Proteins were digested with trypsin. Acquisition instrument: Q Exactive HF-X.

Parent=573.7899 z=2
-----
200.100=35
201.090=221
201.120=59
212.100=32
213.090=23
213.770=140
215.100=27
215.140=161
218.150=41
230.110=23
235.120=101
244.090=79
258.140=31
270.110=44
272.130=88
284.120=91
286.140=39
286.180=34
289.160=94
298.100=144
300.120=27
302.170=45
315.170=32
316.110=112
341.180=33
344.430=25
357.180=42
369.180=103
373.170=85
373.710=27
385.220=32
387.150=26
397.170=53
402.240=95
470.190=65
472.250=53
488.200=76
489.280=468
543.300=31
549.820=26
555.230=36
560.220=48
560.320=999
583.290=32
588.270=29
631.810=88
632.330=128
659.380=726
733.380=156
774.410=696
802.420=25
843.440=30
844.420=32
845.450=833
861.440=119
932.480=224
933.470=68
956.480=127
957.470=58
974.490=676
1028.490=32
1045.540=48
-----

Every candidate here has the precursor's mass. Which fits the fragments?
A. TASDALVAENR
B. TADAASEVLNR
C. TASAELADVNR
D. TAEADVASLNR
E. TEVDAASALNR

D
Tally of matched b and y ions: 3 for A, 4 for B, 3 for C, 11 for D and 4 for E.

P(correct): 99%
Ions assigned:
560.320 → y5
845.450 → y8
659.380 → y6
774.410 → y7
974.490 → y9
489.280 → y4
956.480 → y9-H2O
402.240 → y3
289.160 → y2
284.120 → b3-H2O
272.130 → y2-NH3
373.170 → b4
488.200 → b5
470.190 → b5-H2O
957.470 → y9-NH3
472.250 → y4-NH3
1045.540 → y10
286.140 → int ADV
385.220 → y3-NH3
1028.490 → y10-NH3
387.150 → int AEAD